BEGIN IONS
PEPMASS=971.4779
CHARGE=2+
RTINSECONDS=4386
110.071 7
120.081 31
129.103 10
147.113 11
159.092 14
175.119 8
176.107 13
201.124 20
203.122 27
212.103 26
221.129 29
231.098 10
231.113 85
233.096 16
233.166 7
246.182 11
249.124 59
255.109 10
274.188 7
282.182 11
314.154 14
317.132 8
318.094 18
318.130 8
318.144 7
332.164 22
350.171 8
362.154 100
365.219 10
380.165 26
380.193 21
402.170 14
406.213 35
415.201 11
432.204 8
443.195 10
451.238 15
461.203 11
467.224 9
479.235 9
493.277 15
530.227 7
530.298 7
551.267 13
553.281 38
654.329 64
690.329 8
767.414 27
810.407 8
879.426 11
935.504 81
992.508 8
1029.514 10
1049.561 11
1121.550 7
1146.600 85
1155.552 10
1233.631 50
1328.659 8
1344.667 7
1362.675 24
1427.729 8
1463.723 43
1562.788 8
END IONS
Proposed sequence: FTMVTESPNPALTFC(cam)VK, secure
PTMs: carbamidomethylation on C15; Monoisotopic mass: 1940.9376 Da; Precursor error: +1.9 ppm; Taxon: Homo sapiens; Measured neutral mass: 1940.941 Da; Order not fixed by the main ion series: F1-T2, P8-N9, P10-A11
Peak assignments:
ion	m/z
imm F	120.081
y1-H2O+	129.103
y1+	147.113
int. VT	201.124
int. PN	212.103
a2+	221.129
int. TE	231.098
b2-H2O+	231.113
int. TM	233.096
y2+	246.182
b2+	249.124
int. PAL	282.182
int. TMV-H2O	314.154
int. TES	318.130
int. TMV	332.164
b3-H2O+	362.154
b3+	380.165
int. PNPA	380.193
y3+	406.213
a4+	451.238
b4+	479.235
int. PNPAL	493.277
int. PALTF	530.298
y4+	553.281
y5+	654.329
int. PALTFC(cam)	690.329
y6+	767.414
y8+	935.504
y10+	1146.600
y11+	1233.631
y12-H2O+	1344.667
y12+	1362.675
y13+	1463.723
y14+	1562.788

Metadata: In terms of species, the sample is from Homo sapiens. Experimental condition: clinical group: histologically normal; time: adult; material: frontal cortex; extract: basic reversed-phase peptide fractionation; method: basic reversed-phase fractionation, LTQ Orbitrap Elite; fraction: 23. The digestion used trypsin. Fragmentation: HCD.